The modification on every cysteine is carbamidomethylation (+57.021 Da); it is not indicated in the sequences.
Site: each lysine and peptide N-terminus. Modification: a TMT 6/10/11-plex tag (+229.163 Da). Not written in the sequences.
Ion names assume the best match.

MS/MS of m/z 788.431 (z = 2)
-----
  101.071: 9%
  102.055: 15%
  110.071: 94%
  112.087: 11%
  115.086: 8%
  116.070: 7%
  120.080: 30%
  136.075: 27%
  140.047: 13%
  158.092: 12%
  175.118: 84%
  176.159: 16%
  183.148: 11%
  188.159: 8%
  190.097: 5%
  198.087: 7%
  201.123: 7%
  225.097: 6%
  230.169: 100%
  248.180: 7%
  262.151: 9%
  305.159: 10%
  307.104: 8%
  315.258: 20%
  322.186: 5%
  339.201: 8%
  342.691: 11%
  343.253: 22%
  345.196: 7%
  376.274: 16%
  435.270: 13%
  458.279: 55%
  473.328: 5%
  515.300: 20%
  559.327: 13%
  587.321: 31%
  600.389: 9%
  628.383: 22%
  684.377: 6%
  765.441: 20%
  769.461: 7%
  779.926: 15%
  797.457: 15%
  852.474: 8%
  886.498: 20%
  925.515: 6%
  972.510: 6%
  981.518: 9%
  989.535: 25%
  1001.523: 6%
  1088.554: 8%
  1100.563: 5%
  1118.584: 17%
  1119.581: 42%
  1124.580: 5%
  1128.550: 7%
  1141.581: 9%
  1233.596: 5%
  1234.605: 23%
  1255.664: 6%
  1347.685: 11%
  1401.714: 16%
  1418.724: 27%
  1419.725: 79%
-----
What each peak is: 175.118 = y1 +R, 322.186 = y2 +F, 435.270 = y3 +L, 989.535 = y8, 1118.584 = y9 +E, 1233.596 = y10 +D, 343.253 = b1 +L, 458.279 = b2 +D, 587.321 = b3 +E, 684.377 = b4 +P, 797.457 = b5 +I, 925.515 = b6 +Q, 1141.581 = b8 +SE, 158.092 = y1-NH3, 305.159 = y2-NH3, 972.510 = y8-NH3, 1100.563 = y9-H2O, 315.258 = a1, 559.327 = a3, 769.461 = a5, 339.201 = internal-PIQ, 101.071 = immonium Q, 102.055 = immonium E, 112.087 = immonium R-NH3, 120.080 = immonium F, 230.169 = whole tag
Candidate: LDEPIQSELFR
Certainty: 0.99
Modifications: only the fixed ones
Elemental formula: C68[13C]4H115N16[15N]O22
Bond coverage: 9 of 10
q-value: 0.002
Order not fixed by the main ion series: S7-E8

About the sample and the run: Material from Nematostella vectensis was analysed. Experimental condition: material: decellularized mesoglea (extracellular matrix). The digestion used trypsin. Measurements were performed with Q Exactive as the instrument.